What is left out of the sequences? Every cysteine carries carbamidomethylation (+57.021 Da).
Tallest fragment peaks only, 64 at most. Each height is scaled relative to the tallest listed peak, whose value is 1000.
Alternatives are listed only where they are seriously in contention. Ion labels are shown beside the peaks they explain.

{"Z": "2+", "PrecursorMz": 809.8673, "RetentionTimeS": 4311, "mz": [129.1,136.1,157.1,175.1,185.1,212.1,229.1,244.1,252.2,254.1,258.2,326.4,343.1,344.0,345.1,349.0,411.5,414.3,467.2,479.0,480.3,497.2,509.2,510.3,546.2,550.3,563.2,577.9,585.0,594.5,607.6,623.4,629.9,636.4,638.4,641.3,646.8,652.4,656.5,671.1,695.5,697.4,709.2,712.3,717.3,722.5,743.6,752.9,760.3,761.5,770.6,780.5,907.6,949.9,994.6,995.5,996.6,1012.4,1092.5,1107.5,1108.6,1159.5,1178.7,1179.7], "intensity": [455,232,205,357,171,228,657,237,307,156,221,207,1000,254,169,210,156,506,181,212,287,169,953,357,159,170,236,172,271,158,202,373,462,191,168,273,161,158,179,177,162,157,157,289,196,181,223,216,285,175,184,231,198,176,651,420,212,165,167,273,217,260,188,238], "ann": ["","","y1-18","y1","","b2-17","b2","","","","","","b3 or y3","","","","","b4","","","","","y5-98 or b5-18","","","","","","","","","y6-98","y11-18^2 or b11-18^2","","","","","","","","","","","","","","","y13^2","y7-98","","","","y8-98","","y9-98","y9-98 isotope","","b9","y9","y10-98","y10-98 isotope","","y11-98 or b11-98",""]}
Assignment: NNNALSFHNPS(+79.97)PAR 99%
PTMs: phosphorylation on S11 | Theoretical neutral mass: 1617.7049 Da | Error: +9.3 ppm | Organism: Saccharomyces cerevisiae | Measured neutral mass: 1617.720 Da

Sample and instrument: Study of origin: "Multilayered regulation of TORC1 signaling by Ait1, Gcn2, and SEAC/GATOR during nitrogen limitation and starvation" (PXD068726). The sample was taken from Saccharomyces cerevisiae. Digestion: trypsin. Analysis was carried out on Orbitrap Fusion Lumos. Fragments were measured at unit resolution, so match them within 0.5 m/z.